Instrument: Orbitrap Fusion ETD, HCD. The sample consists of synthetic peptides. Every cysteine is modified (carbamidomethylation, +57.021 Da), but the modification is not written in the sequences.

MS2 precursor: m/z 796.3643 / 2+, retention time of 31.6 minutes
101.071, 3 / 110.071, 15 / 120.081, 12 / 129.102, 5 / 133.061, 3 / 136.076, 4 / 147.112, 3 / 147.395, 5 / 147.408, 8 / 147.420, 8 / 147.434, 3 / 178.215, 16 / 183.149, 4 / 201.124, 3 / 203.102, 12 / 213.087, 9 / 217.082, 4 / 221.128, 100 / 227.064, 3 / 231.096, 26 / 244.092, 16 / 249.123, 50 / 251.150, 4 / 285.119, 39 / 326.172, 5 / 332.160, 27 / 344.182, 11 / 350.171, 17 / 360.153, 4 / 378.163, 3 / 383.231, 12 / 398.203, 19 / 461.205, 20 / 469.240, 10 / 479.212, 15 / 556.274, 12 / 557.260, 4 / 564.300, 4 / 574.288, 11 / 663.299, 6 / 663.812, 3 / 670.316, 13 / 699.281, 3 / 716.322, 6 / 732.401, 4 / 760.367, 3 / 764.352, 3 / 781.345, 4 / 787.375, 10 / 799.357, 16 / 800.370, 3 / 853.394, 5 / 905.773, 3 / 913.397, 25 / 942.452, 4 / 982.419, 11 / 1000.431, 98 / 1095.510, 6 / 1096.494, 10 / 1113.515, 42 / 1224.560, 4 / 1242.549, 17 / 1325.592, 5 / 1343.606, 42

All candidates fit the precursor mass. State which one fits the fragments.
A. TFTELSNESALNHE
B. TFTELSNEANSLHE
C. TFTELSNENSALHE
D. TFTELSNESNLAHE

C (TFTELSNENSALHE). Count of matched b and y ions: 12 for A, 13 for B, 15 for C and 13 for D.

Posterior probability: 0.99
Fragment matches:
| m/z | ion |
|---|---|
| 285.119 | y2 |
| 398.203 | y3 |
| 469.240 | y4 |
| 556.274 | y5 |
| 670.316 | y6 |
| 799.357 | y7 |
| 913.397 | y8 |
| 1000.431 | y9 |
| 1113.515 | y10 |
| 557.260 | y10²⁺ |
| 1242.549 | y11 |
| 1343.606 | y12 |
| 249.123 | b2 |
| 350.171 | b3 |
| 479.212 | b4 |
| 781.345 | y7-H2O |
| 982.419 | y9-H2O |
| 1095.510 | y10-H2O |
| 1096.494 | y10-NH3 |
| 1325.592 | y12-H2O |
| 663.299 | y12-H2O²⁺ |
| 332.160 | b3-H2O |
| 461.205 | b4-H2O |
| 574.288 | b5-H2O |
| 221.128 | a2 |
| 201.124 | LS internal |
| 203.102 | TE-CO internal |
| 213.087 | TE-H2O internal |
| 231.096 | TE internal |
| 244.092 | NE internal |
| 251.150 | LH internal |
| 326.172 | TEL-H2O internal |
| 344.182 | TEL internal |
| 360.153 | FTE-H2O internal |
| 378.163 | FTE internal |
| 110.071 | immonium H |
| 120.081 | immonium F |
| 800.370 | y7+i |